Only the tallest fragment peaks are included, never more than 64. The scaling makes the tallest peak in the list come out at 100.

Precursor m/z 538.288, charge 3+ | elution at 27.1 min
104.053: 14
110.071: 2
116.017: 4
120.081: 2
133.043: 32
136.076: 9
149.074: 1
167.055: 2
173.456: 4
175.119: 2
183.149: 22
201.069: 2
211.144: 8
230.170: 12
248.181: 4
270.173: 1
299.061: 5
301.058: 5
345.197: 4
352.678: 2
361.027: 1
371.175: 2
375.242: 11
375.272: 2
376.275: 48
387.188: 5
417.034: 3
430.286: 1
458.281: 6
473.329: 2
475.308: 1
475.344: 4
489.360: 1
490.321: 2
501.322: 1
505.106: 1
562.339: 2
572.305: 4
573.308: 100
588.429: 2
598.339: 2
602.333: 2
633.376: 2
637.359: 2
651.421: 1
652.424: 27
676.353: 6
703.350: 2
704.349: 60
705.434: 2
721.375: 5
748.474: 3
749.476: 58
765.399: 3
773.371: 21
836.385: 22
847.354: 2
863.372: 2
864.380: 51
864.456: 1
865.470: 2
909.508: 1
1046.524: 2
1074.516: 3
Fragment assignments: 376.28 = y1 +K[+229.1629] | 270.17 = y2^2 +Y | 652.42 = y3 +L | 749.48 = y4 +P | 375.24 = y4^2 | 909.51 = y5 +C[+57.0215] | 345.20 = b1 +[+229.1629]-D | 458.28 = b2 +L | 573.31 = b3 +D | 704.35 = b4 +M | 864.38 = b5 +C[+57.0215] | 1074.52 = b7 +PL | 430.29 = a2 | 676.35 = a4 | 836.39 = a5 | 1046.52 = a7 | 183.15 = int. PL-28 | 211.14 = int. PL | 371.18 = int. C[+57.0215]PL | 104.05 = Imm-M | 133.04 = Imm-C(cam) | 136.08 = Imm-Y | 230.17 = cleaved tag
Best candidate: [+229.1629]-DLDMC[+57.0215]PLYK[+229.1629] [0.99]
PTMs: a TMT 6/10/11-plex tag on the N-terminus, carbamidomethylation on C5 and a TMT 6/10/11-plex tag on K9 | Formula: C66[13C]8H119N13[15N]2O20S2 | Calculated monoisotopic mass: 1611.8406 Da | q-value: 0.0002 | Source protein: Inactive serine protease 54 (PRSS54, Q6PEW0) | Measured neutral mass: 1611.842 Da | Residues the ladder does not order: none

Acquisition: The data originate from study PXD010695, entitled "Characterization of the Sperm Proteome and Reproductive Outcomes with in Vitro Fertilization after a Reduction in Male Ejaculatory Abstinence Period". Sampled organism(s): Homo sapiens. Sample conditions: material: sperm from semen; clinical group: normal. Enzymatic digestion was performed using trypsin. MS/MS on Orbitrap Fusion, fragmentation by HCD.